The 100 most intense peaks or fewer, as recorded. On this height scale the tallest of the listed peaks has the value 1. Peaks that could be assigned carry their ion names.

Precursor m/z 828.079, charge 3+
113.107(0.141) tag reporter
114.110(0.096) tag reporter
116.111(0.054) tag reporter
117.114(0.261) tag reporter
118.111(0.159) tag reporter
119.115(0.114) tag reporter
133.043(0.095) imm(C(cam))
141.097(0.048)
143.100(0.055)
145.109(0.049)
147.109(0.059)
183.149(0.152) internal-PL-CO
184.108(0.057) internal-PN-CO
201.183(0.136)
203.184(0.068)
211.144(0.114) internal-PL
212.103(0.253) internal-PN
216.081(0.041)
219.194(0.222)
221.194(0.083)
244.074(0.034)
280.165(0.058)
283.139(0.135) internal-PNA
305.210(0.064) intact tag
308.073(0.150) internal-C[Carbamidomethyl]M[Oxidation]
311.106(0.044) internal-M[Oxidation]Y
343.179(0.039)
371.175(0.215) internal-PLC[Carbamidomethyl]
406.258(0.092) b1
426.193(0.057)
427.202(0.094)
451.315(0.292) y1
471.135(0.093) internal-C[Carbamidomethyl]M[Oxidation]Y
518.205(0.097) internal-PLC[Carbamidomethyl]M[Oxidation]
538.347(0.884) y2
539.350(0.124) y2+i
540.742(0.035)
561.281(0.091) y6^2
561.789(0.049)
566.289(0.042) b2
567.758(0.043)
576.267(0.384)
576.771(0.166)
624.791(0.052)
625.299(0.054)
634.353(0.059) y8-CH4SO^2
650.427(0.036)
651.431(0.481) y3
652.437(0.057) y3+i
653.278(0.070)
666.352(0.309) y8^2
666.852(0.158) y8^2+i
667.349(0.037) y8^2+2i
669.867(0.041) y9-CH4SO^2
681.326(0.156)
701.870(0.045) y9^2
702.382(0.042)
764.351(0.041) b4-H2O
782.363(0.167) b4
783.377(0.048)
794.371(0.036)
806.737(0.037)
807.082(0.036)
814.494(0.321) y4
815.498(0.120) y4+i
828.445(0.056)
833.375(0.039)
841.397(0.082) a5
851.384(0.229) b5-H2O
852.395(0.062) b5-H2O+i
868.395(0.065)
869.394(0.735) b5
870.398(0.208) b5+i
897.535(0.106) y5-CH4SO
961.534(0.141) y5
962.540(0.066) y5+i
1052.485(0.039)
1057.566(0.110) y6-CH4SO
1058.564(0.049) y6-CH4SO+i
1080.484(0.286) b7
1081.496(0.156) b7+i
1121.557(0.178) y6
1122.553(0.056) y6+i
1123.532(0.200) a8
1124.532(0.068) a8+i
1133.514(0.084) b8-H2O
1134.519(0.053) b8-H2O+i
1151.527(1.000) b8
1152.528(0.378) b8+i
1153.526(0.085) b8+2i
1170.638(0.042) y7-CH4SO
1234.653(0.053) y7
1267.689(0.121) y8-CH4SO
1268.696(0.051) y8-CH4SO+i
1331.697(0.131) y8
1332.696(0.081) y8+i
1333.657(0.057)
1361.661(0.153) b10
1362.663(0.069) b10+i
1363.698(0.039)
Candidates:
1. [iTRAQ8plex]-TC[Carbamidomethyl]DTSPNAPLC[Carbamidomethyl]M[Oxidation]YISK[iTRAQ8plex] - confident, 99%
Modified residues: an iTRAQ 8-plex tag on the N-terminus, carbamidomethylation on C2, carbamidomethylation on C11, oxidation on M12 and an iTRAQ 8-plex tag on K16
Elemental formula: C91[13C]14H172N26[15N]2O34S3
Explained intensity: 81%
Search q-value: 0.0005
Protein's organism: Phaeodactylum tricornutum
Residues the ladder does not order: D3-T4, P6-N7

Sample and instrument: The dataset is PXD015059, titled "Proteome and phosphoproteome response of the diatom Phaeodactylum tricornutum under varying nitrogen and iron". Taxon: Phaeodactylum tricornutum. Conditions of this sample: material: cells. For digestion, trypsin was used. Tandem mass spectra were obtained on LTQ Orbitrap Velos.